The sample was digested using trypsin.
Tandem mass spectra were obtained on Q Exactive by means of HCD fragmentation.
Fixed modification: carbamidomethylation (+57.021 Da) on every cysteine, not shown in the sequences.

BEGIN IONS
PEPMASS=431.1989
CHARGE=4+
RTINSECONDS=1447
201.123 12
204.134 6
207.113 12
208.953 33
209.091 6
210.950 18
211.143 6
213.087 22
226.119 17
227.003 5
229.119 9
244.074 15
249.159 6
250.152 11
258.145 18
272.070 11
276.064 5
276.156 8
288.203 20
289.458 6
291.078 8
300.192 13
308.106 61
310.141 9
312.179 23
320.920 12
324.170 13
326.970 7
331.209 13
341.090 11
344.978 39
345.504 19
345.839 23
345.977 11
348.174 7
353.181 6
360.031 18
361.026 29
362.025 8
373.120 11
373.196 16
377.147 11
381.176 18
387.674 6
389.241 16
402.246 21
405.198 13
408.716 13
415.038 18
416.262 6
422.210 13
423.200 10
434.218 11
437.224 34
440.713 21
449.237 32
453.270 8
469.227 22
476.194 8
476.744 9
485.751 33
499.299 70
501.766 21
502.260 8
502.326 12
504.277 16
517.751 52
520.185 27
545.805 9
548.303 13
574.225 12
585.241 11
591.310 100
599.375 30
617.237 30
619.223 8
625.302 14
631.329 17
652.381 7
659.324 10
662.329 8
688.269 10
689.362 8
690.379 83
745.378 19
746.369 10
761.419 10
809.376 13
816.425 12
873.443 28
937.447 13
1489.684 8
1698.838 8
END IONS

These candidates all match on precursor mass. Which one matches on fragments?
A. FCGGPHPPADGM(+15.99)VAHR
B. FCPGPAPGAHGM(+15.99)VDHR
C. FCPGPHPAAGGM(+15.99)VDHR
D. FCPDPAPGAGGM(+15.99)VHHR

Best fit: D

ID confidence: 0.99
What each peak is: 308.106 is b2, 517.751 is y10²⁺, 437.224 is y9-CH4SO²⁺, 485.751 is y10-CH4SO²⁺, 449.237 is y3, 617.237 is b5, 873.443 is y9-CH4SO, 520.185 is b4, 312.179 is y2, 345.839 is y10³⁺ M+1, 469.227 is y9²⁺, 440.713 is y8²⁺, 345.504 is y10³⁺, 381.176 is int. PDPA, 226.119 is int. APG, 373.196 is y7-CH4SO²⁺, 809.376 is y7, 408.716 is y8-CH4SO²⁺, 405.198 is y7²⁺, 937.447 is y9, 548.303 is y4, 816.425 is y8-CH4SO, 373.120 is int. CPD, 688.269 is b6, 310.141 is int. PDP, 348.174 is y5²⁺